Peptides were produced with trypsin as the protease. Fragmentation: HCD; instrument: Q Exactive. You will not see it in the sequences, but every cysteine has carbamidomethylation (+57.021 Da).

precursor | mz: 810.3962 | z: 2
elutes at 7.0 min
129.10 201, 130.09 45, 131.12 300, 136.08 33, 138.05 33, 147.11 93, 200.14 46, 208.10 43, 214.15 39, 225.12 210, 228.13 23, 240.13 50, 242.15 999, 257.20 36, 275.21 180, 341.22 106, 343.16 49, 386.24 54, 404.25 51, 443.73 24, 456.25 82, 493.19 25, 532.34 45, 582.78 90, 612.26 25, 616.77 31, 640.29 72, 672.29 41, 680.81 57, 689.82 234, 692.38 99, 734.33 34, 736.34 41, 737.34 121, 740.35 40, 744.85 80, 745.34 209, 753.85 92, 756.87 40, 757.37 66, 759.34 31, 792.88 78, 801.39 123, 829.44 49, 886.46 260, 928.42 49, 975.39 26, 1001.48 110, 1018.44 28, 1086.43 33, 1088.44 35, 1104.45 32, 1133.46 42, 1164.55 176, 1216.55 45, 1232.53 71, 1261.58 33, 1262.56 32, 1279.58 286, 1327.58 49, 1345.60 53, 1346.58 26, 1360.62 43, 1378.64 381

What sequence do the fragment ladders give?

The precursor ion (m/z 810.3962, charge 2+) has a neutral mass of 1618.778 Da.

In the y series, reading runs from the C-terminus and begins at water plus a proton (19.018):
y1 147.11: +128.09 = K
y2 275.21: +128.10 = K
y3 404.25: +129.04 = E
y4 532.34: +128.09 = K
y5 692.38: +160.04 = C(+57.02)
y6 829.44: +137.06 = H
y7 886.46: +57.02 = G
y8 1001.48: +115.02 = D
y9 1164.55: +163.07 = Y
y10 1279.58: +115.03 = D
y11 1378.64: +99.06 = V
The last y ion falls 241.15 short of MH+, which corresponds to maybe L/I + Q; order not shown

Stepping through the b ions from the N-terminus, beginning from a proton (1.007):
b2 242.15: +241.14 = maybe L/I + Q; order not shown
b3 341.22: +99.07 = V
b4 456.25: +115.03 = D
b6 734.33: +278.08 = maybe D + Y, or M + M(+15.99); order not shown
b8 928.42: +194.09 = maybe G + H, or P + P; order not shown
b9 1088.44: +160.02 = C(+57.02)
b10 1216.55: +128.11 = K
What is left from the last b ion to MH+ less water: 385.22 = unidentified residues

Together the steps give {241.14}VDYDGHCKEKK, with each open stretch written as its mass.

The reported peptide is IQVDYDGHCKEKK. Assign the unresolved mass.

241.14 Da is IQ, whose residues add up to 241.143.
Its calculated mass is 1618.777 Da, and the precursor gives 1618.778.

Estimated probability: 0.99
Interpreted peaks: 242.15 b2, 1378.64 y11, 1279.58 y10, 886.46 y7, 689.82 y11^2+, 225.12 b2-NH3, 745.34 y12-NH3^2+, 129.10 y1-H2O, 275.21 y2, 1164.55 y9, 801.39 prec-H2O^2+, 737.34 b12^2+, 1001.48 y8, 341.22 b3, 692.38 y5, 147.11 y1, 753.85 y12^2+, 582.78 y9^2+, 456.25 b4, 744.85 y12-H2O^2+, 640.29 y10^2+, 680.81 y11-H2O^2+, 386.24 y3-H2O, 404.25 y3, 829.44 y6, 1327.58 b11-H2O, 343.16 int QVD, 928.42 b8, 200.14 int QV-CO, 532.34 y4, 130.09 y1-NH3, 1216.55 b10, 1360.62 y11-H2O, 214.15 a2, 257.20 y2-H2O, 1088.44 b9, 734.33 b6, 136.08 Imm-Y, 1262.56 y10-NH3, 493.19 int VDYD, 443.73 y7^2+, 228.13 int QV